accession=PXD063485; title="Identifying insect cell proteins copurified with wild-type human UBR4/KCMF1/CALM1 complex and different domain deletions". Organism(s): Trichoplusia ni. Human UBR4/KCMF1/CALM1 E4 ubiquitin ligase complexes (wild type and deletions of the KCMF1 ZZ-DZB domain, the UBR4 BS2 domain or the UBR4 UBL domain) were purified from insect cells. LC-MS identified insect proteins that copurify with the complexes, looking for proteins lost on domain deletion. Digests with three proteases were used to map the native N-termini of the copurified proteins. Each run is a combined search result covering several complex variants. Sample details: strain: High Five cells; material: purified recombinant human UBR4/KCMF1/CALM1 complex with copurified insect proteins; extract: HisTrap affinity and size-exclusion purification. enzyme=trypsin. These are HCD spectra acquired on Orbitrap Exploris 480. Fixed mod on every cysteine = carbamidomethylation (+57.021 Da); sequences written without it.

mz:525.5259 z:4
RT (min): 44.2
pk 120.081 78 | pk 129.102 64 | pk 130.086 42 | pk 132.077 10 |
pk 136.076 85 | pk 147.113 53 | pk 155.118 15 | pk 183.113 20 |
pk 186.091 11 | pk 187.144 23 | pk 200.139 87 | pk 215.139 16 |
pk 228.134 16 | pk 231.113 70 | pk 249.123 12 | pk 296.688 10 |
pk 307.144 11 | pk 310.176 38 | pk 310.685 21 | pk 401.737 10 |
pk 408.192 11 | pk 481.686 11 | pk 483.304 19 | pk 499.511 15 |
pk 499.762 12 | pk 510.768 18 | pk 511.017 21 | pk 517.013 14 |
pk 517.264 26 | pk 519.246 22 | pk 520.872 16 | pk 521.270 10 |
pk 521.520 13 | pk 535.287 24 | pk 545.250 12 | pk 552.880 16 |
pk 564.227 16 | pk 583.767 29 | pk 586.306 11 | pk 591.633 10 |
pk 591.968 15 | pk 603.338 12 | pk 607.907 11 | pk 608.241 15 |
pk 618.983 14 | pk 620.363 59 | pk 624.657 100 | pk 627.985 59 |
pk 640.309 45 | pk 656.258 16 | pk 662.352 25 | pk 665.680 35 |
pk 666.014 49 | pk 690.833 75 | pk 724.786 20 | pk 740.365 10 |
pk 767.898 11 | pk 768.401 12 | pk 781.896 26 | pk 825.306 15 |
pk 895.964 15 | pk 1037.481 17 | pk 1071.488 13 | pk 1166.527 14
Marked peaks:
y1-H2O: 129.102
y1-NH3: 130.086
imm Y: 136.076
y1: 147.113
internal TL-CO: 187.144
a2: 200.139
internal TL: 215.139
b2: 228.134
y2: 310.176
b5^2: 310.685
b7-H2O^2: 401.737
b4: 483.304
y8^2: 519.246
parent-NH3^4: 521.270
parent-NH3^4+i: 521.520
y4: 535.287
y9^2: 583.767
y14^3: 591.633
y14^3+i: 591.968
b5-NH3: 603.338
b5: 620.363
y15^3: 624.657
y10^2: 640.309
y16^3: 662.352
y11^2: 690.833
y12^2: 740.365
y8: 1037.481
y9: 1166.527
Top hit: NLVRHVTLECGREPQYK
Probability: 99%
Formula: C90H147N29O27S; Explained intensity: 56%; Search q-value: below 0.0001; Protein's organism: Trichoplusia ni; Measured neutral mass: 2098.074 Da; Order taken from the database: C10-E13, P14-Q15